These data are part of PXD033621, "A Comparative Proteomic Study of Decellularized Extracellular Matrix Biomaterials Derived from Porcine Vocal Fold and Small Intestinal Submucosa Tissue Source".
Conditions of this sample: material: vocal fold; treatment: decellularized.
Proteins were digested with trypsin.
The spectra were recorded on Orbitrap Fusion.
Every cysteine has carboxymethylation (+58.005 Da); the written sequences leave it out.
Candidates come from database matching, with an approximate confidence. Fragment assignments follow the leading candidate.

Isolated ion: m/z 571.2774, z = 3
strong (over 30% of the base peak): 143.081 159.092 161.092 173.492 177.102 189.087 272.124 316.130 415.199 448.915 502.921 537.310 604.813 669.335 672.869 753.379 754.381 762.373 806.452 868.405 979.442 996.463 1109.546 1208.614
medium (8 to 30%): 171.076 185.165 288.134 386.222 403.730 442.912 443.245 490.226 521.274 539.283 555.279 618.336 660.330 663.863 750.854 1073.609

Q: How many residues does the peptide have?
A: 14 residues.

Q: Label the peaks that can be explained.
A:
y4+ 537.31
y6+ 753.38
y7+ 868.41
y8+ 996.46
y9+ 1109.55
y9++ 555.28
y10+ 1208.61
y10++ 604.81
y11++ 669.34
y12++ 762.37
b2+ 189.09
y8-NH3+ 979.44
y8-NH3++ 490.23
y11-H2O++ 660.33
b2-H2O+ 171.08
a2+ 161.09
internal TW 288.13
internal WE 316.13
internal WEV 415.20
imm W 159.09

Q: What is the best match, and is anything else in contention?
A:
- STWEVIQDSEDFKK 99%

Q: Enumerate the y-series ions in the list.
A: y4, y6, y7, y8, y9, y10, y11 and y12.

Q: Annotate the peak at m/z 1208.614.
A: mz=1208.614; ion=y10+; description=the last 10 residues (VIQDSEDFKK), charge 1+

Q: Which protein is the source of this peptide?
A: Calcium-activated chloride channel regulator 1 (CLCA1, Q9TUB5), residues 271 to 284; number of other genes with the same peptide: 28.